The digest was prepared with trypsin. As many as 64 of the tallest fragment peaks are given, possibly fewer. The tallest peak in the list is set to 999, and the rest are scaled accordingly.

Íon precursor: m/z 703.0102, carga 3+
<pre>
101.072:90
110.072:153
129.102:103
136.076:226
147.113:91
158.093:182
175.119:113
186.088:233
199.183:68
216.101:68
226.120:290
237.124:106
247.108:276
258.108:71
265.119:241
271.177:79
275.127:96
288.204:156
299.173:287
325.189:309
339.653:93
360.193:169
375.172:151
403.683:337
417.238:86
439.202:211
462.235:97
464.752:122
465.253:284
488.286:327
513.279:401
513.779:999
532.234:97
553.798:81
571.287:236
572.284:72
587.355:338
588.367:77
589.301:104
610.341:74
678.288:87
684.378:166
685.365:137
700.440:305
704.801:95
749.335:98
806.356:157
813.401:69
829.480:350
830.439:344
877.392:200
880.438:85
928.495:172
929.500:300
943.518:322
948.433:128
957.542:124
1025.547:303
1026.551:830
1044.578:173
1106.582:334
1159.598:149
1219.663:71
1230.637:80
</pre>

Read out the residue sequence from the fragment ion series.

Precursor neutral mass is 2106.009 Da (m/z 703.0102, charge state 3+).

y series from the C-terminal end, starting value H2O + H+ (19.018):
y1 175.119: +156.101 = R
y2 288.204: +113.085 = L/I
y4 488.286: +200.082 = a gap (could be A + E, in either order)
y5 587.355: +99.069 = V
y6 700.440: +113.085 = L/I
y7 829.480: +129.040 = E
y8 957.542: +128.062 = Q
y9 1044.578: +87.036 = S
y10 1159.598: +115.020 = D
y11 1230.637: +71.039 = A
From the end of the y ladder to the whole peptide (MH+): 876.38 = a stretch that the mass alone does not identify

b ladder as read from the N-terminus, with a proton (1.007) as the base:
b2 275.127: +274.120 = perhaps H + H
b ion 749.335: +474.208 = a stretch that the mass alone does not identify
b ion 806.356: +57.021 = G
b ion 877.392: +71.036 = A
b ion 948.433: +71.041 = A

From these steps alone: [274.120][474.208]GAADSQELV[200.082]LR. Each L may be isoleucine.

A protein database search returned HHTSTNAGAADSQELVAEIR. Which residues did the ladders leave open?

Gap 274.120 -> HH (274.118)
Gap 474.208 -> TSTNA (474.207)
Gap 200.082 -> AE (200.080)
The peptide's calculated mass is 2106.009 Da.

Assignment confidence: 0.99
Ions assigned: 101.072 -> Q immonium | 110.072 -> H immonium | 158.093 -> y1-NH3 | 175.119 -> y1 | 186.088 -> int NA | 216.101 -> int TN | 258.108 -> int QE | 271.177 -> y2-NH3 | 275.127 -> b2 | 288.204 -> y2 | 339.653 -> b6(2+) | 375.172 -> b7(2+) | 403.683 -> b8(2+) | 439.202 -> b9(2+) | 488.286 -> y4 | 513.779 -> y9-H2O(2+) | 532.234 -> b11(2+) | 587.355 -> y5 | 700.440 -> y6 | 749.335 -> b7 | 806.356 -> b8 | 829.480 -> y7 | 877.392 -> b9 | 948.433 -> b10 | 957.542 -> y8 | 1026.551 -> y9-H2O | 1044.578 -> y9 | 1159.598 -> y10 | 1230.637 -> y11